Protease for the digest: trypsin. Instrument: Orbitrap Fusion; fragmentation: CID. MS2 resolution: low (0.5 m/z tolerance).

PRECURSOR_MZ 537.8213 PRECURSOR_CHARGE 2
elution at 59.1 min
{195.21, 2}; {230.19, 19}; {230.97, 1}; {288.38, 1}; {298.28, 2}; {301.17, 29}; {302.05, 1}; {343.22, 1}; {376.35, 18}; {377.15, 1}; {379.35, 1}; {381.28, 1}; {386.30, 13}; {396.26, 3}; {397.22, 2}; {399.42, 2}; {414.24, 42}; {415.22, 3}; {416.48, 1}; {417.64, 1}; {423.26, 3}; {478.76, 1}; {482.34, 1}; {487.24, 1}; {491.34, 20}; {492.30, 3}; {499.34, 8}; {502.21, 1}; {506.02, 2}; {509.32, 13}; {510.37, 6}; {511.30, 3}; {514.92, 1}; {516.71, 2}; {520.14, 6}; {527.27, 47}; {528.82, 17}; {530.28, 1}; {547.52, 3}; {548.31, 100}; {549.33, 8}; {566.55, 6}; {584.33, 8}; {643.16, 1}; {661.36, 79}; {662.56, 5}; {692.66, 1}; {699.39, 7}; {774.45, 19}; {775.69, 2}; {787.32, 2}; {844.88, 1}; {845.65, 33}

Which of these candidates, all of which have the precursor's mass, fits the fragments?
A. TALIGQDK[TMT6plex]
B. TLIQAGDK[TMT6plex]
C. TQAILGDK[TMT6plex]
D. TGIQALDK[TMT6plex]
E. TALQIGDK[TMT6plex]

Chosen: C (TQAILGDK[TMT6plex]). Matches (b and y ions) = 6 for A, 7 for B, 14 for C, 5 for D and 9 for E.

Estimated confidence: 0.99
Peaks accounted for:
  376.35 y_1
  491.34 y_2
  548.31 y_3
  661.36 y_4
  774.45 y_5
  845.65 y_6
  423.26 y_6++
  230.19 b_2
  301.17 b_3
  414.24 b_4
  527.27 b_5
  584.33 b_6
  699.39 b_7
  396.26 b_4-H2O
  509.32 b_5-H2O
  386.30 a_4
  499.34 a_5
  528.82 p-H2O++
  415.22 b_4 isotope
  492.30 y_2 isotope
  549.33 y_3 isotope
  662.56 y_4 isotope